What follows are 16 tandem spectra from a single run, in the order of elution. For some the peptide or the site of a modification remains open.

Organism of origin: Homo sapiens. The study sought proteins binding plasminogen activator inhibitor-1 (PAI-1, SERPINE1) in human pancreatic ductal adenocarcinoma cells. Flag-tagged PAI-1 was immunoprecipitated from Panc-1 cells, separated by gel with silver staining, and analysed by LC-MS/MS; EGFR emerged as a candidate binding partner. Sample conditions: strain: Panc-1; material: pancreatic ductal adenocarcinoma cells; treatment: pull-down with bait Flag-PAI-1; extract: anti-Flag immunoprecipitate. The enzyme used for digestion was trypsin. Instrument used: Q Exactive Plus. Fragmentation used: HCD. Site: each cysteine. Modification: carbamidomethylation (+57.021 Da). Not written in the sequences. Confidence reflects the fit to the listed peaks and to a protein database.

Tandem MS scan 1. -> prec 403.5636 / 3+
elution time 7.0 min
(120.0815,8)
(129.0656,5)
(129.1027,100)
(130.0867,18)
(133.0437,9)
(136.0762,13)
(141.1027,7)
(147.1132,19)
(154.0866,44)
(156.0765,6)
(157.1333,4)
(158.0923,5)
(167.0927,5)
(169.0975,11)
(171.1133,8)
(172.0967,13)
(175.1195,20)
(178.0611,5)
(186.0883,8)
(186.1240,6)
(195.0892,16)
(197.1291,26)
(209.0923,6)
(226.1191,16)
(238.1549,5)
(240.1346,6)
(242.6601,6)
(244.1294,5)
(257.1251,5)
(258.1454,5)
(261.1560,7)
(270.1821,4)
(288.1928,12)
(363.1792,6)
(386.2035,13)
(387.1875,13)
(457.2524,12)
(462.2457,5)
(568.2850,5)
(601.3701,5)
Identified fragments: 129.10 -> y1-H2O; 130.09 -> y1-NH3; 147.11 -> y1; 169.10 -> b2-NH3; 186.12 -> b2; 244.13 -> y2-NH3; 261.16 -> y2; 601.37 -> y6
Sequence: GKEGVHGGLINK (85%) / other (15%)
PTMs: none; Calculated monoisotopic mass: 1207.6673 Da; Precursor error: +1.4 ppm

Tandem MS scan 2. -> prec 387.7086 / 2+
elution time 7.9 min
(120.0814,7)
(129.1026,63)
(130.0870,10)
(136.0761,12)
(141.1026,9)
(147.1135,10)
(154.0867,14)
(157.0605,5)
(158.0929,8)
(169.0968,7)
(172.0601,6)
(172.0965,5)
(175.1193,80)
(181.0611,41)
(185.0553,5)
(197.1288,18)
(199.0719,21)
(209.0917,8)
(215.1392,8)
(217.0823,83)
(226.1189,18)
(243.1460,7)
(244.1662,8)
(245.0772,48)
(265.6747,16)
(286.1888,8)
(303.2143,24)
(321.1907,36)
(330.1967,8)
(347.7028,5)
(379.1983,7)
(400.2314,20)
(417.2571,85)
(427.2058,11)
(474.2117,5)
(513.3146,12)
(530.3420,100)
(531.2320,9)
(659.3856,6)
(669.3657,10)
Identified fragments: 129.10 -> y1-H2O; 130.09 -> y1-NH3; 147.11 -> y1; 217.08 -> a2; 243.15 -> y3-H2O; 245.08 -> b2; 265.67 -> y5++; 379.20 -> prec-NH3++; 400.23 -> y4-NH3; 417.26 -> y4; 513.31 -> y5-NH3; 530.34 -> y5
Sequence: EDLRGGK (25%) / other (75%)

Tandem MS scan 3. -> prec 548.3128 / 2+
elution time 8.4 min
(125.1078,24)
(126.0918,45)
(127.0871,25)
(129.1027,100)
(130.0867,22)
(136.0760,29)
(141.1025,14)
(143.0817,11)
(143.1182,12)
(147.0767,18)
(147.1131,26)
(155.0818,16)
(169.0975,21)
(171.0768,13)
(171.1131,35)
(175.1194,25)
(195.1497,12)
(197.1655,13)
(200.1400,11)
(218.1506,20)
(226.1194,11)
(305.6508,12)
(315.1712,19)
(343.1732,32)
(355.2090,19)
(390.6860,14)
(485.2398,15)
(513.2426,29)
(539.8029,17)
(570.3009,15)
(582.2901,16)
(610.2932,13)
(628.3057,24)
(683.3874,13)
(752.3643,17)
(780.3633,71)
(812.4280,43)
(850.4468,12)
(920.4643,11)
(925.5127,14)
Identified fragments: 129.10 -> y1-H2O; 130.09 -> y1-NH3; 143.12 -> a1; 147.11 -> y1; 171.11 -> b1; 200.14 -> y2-H2O; 218.15 -> y2; 355.21 -> y3; 539.80 -> prec-NH3++; 570.30 -> y5; 683.39 -> y6; 812.43 -> y7; 925.51 -> y8
Sequence: (ac)-KIEISQHAK (90%)
PTMs: acetylation on the N-terminus; Calculated monoisotopic mass: 1094.6084 Da; Precursor error: +2.4 ppm

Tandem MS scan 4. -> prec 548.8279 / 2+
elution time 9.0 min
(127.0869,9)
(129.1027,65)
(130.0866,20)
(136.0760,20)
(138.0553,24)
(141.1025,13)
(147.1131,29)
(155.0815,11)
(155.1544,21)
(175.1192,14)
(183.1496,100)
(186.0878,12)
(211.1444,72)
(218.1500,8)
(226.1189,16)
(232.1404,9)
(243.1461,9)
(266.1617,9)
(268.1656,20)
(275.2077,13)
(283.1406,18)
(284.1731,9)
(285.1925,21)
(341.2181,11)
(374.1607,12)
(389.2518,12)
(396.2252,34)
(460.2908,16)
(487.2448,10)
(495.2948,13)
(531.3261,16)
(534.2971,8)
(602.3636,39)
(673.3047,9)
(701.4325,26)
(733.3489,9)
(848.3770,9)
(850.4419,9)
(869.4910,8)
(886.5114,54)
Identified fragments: 129.10 -> y1-H2O; 130.09 -> y1-NH3; 147.11 -> y1; 183.15 -> a2; 186.09 -> internal GQ; 211.14 -> b2; 243.15 -> internal NK; 268.17 -> b3; 275.21 -> y2; 389.25 -> y3; 396.23 -> b4; 460.29 -> y4; 495.29 -> b5; 531.33 -> y5; 602.36 -> y6; 701.43 -> y7; 869.49 -> y9-NH3; 886.51 -> y9
Sequence: (+26)-IAGQVAAANKK (90%)
PTMs: an acetaldehyde adduct on the N-terminus; Calculated monoisotopic mass: 1095.6400 Da; Precursor error: +1.1 ppm

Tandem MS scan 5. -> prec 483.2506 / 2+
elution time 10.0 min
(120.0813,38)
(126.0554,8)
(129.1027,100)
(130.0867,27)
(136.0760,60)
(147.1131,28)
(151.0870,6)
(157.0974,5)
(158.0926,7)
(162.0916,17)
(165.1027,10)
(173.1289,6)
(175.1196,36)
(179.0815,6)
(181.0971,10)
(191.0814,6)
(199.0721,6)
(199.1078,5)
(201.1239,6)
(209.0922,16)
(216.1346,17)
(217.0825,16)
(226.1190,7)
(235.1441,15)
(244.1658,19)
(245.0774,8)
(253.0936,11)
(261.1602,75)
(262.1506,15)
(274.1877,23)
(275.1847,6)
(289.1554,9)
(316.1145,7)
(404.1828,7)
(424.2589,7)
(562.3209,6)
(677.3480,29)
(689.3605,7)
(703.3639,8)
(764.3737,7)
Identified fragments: 129.10 -> y1-H2O; 130.09 -> y1-NH3; 136.08 -> immonium Y; 147.11 -> y1; 162.09 -> a1; 261.16 -> a2; 289.16 -> b2; 316.11 -> internal DEA; 404.18 -> b3; 562.32 -> y5; 677.35 -> y6
Sequence: (+26)-YVDEASKK (40%) / other (60%)

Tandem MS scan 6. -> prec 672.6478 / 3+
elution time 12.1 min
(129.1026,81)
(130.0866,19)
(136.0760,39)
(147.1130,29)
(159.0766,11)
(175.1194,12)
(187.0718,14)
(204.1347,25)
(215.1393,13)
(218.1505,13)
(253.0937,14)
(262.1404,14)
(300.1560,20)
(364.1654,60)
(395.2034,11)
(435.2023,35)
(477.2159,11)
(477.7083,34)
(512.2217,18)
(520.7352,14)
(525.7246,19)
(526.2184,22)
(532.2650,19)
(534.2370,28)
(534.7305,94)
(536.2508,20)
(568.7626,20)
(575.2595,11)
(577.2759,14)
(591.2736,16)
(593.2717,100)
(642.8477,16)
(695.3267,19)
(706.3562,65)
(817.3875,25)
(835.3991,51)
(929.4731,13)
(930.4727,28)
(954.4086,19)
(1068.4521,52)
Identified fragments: 129.10 -> y1-H2O; 130.09 -> y1-NH3; 136.08 -> immonium Y; 147.11 -> y1; 159.08 -> b2; 204.13 -> y2; 300.16 -> internal ELG; 364.17 -> y3; 395.20 -> b4; 435.20 -> y4; 477.71 -> b9++; 525.72 -> b10-H2O++; 526.22 -> b10-NH3++; 532.27 -> b5; 534.73 -> b10++; 536.25 -> y5; 575.26 -> y6-H2O; 591.27 -> b11++; 593.27 -> y6; 695.33 -> b6; 706.36 -> y7; 817.39 -> y8-H2O; 835.40 -> y8; 930.47 -> y9-H2O; 954.41 -> b9; 1068.45 -> b10
Sequence: TGVHHYSGN(deam)NIELGTACGK (85%) / TGVHHYSGNN(deam)IELGTACGK (10%)
PTMs: deamidation on N9; Calculated monoisotopic mass: 2014.9167 Da; Precursor error: +2.4 ppm

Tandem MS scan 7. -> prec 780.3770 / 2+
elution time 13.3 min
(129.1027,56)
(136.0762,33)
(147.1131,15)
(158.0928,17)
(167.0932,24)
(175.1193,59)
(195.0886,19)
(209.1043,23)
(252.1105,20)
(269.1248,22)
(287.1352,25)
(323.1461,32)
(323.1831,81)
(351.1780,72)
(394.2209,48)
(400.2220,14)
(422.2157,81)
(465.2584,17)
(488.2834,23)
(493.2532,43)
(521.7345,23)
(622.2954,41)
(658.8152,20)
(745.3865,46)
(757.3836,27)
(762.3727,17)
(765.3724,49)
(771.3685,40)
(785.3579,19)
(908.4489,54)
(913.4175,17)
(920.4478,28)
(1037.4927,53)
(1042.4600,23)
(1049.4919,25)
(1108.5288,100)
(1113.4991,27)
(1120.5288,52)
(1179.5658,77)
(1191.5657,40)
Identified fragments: 129.10 -> y1-H2O; 147.11 -> y1; 771.37 -> prec-NH3++; 1113.50 -> b9
Sequence: KDTQWPENNLADK isolated at M+1 (45%) / other (55%)

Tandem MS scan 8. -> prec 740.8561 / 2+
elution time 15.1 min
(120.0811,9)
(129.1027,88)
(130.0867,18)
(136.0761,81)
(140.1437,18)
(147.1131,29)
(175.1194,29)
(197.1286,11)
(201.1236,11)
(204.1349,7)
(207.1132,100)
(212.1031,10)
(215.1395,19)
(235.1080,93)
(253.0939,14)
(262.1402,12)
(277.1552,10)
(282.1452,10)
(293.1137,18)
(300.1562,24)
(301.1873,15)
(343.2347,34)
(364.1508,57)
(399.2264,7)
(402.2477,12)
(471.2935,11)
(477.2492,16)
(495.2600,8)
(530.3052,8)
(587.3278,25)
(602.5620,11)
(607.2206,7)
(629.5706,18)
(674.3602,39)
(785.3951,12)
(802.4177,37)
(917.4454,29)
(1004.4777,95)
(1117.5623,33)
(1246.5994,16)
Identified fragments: 136.08 -> immonium Y; 175.12 -> y1; 201.12 -> internal IS; 207.11 -> a2; 235.11 -> b2; 293.11 -> internal YE; 364.15 -> b3; 402.25 -> y4; 530.31 -> y6; 587.33 -> y7; 674.36 -> y8; 785.40 -> y9-NH3; 802.42 -> y9; 917.45 -> y10; 1004.48 -> y11; 1117.56 -> y12; 1246.60 -> y13
Sequence: AYEISDQSGGAGGLR (99%)
PTMs: none; Calculated monoisotopic mass: 1479.6954 Da; Precursor error: +1.5 ppm

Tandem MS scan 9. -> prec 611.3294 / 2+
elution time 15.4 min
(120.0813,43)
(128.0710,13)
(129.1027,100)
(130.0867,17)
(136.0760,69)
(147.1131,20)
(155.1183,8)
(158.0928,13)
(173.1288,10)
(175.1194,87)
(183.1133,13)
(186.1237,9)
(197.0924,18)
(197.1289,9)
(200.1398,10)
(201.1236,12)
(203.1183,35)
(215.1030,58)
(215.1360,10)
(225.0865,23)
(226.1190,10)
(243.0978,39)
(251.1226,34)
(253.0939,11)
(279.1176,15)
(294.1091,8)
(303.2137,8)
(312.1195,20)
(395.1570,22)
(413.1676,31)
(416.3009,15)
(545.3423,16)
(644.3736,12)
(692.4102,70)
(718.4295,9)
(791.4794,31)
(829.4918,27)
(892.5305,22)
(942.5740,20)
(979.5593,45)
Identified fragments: 120.08 -> immonium F; 128.07 -> a1; 158.09 -> y1-NH3; 173.13 -> internal TV-CO; 175.12 -> y1; 183.11 -> internal TV-H2O; 201.12 -> internal TV; 215.10 -> a2; 225.09 -> b2-H2O; 243.10 -> b2; 303.21 -> y2; 312.12 -> b3-H2O; 413.17 -> b4-H2O; 416.30 -> y3; 545.34 -> y4; 692.41 -> y5; 791.48 -> y6; 892.53 -> y7; 979.56 -> y8
Sequence: (+26)-ESSTVFELKR (80%) / other (20%)

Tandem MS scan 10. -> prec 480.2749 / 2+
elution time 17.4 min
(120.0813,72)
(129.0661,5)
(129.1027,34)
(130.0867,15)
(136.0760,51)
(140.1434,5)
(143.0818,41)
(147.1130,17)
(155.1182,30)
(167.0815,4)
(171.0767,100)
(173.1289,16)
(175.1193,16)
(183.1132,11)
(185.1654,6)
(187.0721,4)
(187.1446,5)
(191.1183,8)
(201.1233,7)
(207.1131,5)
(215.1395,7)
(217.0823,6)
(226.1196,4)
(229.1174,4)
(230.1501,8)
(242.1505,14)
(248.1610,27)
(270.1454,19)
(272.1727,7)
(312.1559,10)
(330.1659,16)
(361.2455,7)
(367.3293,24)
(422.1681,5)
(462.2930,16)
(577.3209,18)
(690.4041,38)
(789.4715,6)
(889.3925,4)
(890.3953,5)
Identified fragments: 129.10 -> y1-H2O; 130.09 -> y1-NH3; 143.08 -> a2; 147.11 -> y1; 171.08 -> b2; 187.14 -> internal TL-CO; 201.12 -> internal LD-CO; 215.14 -> internal TL; 217.08 -> internal DT; 229.12 -> internal LD; 230.15 -> y2-H2O; 242.15 -> a3; 248.16 -> y2; 270.15 -> b3; 312.16 -> internal LDT-H2O; 330.17 -> internal LDT; 361.25 -> y3; 462.29 -> y4; 577.32 -> y5; 690.40 -> y6; 789.47 -> y7
Sequence: (+26)-SGVLDTLTK (80%) / other (20%)

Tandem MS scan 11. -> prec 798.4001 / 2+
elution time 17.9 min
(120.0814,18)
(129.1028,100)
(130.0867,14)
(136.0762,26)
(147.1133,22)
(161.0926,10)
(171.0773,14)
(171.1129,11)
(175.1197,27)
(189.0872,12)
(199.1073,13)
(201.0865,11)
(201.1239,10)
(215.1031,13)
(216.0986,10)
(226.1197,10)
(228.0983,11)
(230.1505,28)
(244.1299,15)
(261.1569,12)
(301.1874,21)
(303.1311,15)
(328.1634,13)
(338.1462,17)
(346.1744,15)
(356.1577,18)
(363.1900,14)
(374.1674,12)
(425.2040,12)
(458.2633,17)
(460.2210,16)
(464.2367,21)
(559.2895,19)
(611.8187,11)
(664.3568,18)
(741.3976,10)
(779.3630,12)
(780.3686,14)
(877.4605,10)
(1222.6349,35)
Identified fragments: 120.08 -> immonium F; 161.09 -> a2; 171.08 -> b2-H2O; 189.09 -> b2; 216.10 -> internal TGG; 226.12 -> internal GAP; 228.10 -> b3-H2O; 303.13 -> b4; 346.17 -> a5; 356.16 -> b5-H2O; 363.19 -> y3; 374.17 -> b5; 460.22 -> internal PTFN; 464.24 -> y4; 559.29 -> internal PTFNV; 611.82 -> y11++; 664.36 -> y6; 877.46 -> y8; 1222.63 -> y11
Sequence: STGGAPTFNVTVTKTD (90%)
PTMs: none; Calculated monoisotopic mass: 1594.7839 Da; Precursor error: +1.1 ppm

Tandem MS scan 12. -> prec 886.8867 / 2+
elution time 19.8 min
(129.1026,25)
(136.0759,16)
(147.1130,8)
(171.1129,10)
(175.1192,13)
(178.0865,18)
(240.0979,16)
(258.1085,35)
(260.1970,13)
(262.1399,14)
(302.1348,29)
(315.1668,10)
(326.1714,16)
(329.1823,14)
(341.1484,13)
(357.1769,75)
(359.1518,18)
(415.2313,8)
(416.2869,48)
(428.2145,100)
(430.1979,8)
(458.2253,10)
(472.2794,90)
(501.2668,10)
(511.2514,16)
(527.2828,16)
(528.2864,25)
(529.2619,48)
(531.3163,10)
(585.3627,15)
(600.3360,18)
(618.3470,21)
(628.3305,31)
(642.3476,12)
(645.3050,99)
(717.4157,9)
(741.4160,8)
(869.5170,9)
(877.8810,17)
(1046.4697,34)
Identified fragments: no assignments
Sequence: not identified

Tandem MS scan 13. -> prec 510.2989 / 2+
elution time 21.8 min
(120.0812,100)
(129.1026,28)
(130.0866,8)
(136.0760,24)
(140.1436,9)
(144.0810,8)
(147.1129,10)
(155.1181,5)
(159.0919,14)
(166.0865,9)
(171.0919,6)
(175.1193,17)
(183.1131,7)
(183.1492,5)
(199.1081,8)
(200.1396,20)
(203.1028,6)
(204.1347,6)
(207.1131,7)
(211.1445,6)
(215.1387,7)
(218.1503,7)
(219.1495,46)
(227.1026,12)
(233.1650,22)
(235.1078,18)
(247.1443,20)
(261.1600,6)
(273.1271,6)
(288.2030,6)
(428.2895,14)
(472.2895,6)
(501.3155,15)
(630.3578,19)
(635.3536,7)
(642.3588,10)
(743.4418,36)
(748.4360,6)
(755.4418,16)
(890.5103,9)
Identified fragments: 120.08 -> immonium F; 129.10 -> y1-H2O; 130.09 -> y1-NH3; 147.11 -> y1; 261.16 -> y2; 748.44 -> y6
Sequence: ASINFILNK (65%) / other (35%)

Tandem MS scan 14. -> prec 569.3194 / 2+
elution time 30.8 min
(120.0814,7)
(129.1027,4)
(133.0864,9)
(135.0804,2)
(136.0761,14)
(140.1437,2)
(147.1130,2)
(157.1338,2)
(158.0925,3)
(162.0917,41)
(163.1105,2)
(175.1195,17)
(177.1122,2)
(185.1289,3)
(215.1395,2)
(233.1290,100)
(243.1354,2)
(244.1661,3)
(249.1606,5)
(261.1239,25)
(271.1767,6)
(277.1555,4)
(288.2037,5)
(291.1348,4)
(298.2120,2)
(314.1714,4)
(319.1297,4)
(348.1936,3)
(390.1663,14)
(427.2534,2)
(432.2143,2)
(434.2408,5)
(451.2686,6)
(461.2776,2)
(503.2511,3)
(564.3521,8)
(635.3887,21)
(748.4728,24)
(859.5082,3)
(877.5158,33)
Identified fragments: 136.08 -> immonium Y; 157.13 -> internal LA-CO; 158.09 -> y1-NH3; 175.12 -> y1; 185.13 -> internal LA; 215.14 -> internal EL-CO; 233.13 -> a2; 243.14 -> internal EL; 249.16 -> internal LY-CO; 261.12 -> b2; 271.18 -> y2-NH3; 277.16 -> internal LY; 288.20 -> y2; 298.21 -> internal LAL; 314.17 -> internal ELA; 348.19 -> internal ALY; 390.17 -> b3; 427.25 -> internal ELAL; 434.24 -> y3-NH3; 451.27 -> y3; 461.28 -> internal LALY; 503.25 -> b4; 564.35 -> y4; 635.39 -> y5; 748.47 -> y6; 859.51 -> y7-H2O; 877.52 -> y7
Sequence: (+26)-AYELALYLR (85%) / other (15%)
PTMs: an acetaldehyde adduct on the N-terminus; Calculated monoisotopic mass: 1136.6230 Da; Precursor error: +1.1 ppm

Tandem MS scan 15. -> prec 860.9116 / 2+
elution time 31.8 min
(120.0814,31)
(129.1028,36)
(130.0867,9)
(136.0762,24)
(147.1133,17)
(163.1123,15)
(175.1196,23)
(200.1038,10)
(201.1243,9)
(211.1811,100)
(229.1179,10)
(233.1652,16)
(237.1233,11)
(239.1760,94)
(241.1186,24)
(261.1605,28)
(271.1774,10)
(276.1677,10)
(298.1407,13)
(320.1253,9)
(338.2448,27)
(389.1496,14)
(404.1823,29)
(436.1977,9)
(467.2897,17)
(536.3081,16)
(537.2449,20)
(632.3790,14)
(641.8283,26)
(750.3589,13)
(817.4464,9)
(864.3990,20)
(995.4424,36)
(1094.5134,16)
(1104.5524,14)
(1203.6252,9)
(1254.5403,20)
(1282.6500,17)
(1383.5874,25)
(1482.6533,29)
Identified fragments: 175.12 -> y1; 201.12 -> internal VT; 211.18 -> a2; 229.12 -> internal VE; 239.18 -> b2; 276.17 -> y2; 338.24 -> b3; 389.15 -> internal VEC; 436.20 -> y3; 467.29 -> b4; 537.24 -> y4; 750.36 -> y6; 864.40 -> y7; 995.44 -> y8; 1094.51 -> y9; 1254.54 -> y10; 1383.59 -> y11; 1482.65 -> y12
Sequence: (+26)-LVVECVMNNVTCTR (85%) / other (15%)
PTMs: an acetaldehyde adduct on the N-terminus; Calculated monoisotopic mass: 1719.8106 Da; Precursor error: -1.2 ppm

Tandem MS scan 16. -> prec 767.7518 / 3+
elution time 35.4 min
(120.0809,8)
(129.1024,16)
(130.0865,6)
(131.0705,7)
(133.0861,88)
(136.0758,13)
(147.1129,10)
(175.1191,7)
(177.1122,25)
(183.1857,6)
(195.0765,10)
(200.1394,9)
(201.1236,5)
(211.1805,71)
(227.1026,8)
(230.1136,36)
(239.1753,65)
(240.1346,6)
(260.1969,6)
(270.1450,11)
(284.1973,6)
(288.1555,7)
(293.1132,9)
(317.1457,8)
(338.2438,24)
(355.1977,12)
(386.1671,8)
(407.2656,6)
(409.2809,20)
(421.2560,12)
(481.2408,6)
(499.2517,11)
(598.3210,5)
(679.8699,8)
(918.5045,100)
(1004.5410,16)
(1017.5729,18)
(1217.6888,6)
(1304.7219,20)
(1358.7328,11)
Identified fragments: 120.08 -> immonium F; 129.10 -> y1-H2O; 130.09 -> y1-NH3; 136.08 -> immonium Y; 147.11 -> y1; 211.18 -> a2; 239.18 -> b2; 260.20 -> y2; 284.20 -> internal LVA; 338.24 -> b3; 355.20 -> internal PEK; 407.27 -> y3; 409.28 -> b4; 679.87 -> y12++; 1004.54 -> y9; 1358.73 -> y12
Sequence: (+26)-VLVALYEEPEKPNSALDFLK (40%) / other (60%)